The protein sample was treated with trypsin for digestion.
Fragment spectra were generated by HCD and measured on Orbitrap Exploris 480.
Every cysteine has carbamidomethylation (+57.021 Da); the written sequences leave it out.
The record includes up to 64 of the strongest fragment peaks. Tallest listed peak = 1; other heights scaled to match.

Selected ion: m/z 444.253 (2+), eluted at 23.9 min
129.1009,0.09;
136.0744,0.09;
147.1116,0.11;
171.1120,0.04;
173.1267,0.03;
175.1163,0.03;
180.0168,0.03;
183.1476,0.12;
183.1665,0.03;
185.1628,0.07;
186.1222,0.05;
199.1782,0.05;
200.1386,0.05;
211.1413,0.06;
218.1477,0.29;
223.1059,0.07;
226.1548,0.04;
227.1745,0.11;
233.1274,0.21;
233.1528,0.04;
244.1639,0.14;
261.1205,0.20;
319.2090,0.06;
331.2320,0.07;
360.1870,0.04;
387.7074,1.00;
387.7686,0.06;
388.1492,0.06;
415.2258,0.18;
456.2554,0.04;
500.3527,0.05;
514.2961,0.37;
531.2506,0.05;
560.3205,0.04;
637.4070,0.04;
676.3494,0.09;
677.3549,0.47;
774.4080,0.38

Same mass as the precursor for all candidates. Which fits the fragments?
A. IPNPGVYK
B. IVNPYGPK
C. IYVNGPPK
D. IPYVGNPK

D

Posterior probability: 99%
Fragment annotation: 129.10 -> y1-H2O, 136.07 -> immonium Y, 147.11 -> y1, 183.15 -> a2, 211.14 -> b2, 226.15 -> y2-H2O, 233.13 -> int PY-CO, 244.16 -> y2, 261.12 -> int PY, 360.19 -> int PYV, 387.71 -> y7^2, 415.23 -> y4, 514.30 -> y5, 531.25 -> int PYVGN, 677.35 -> y6, 774.41 -> y7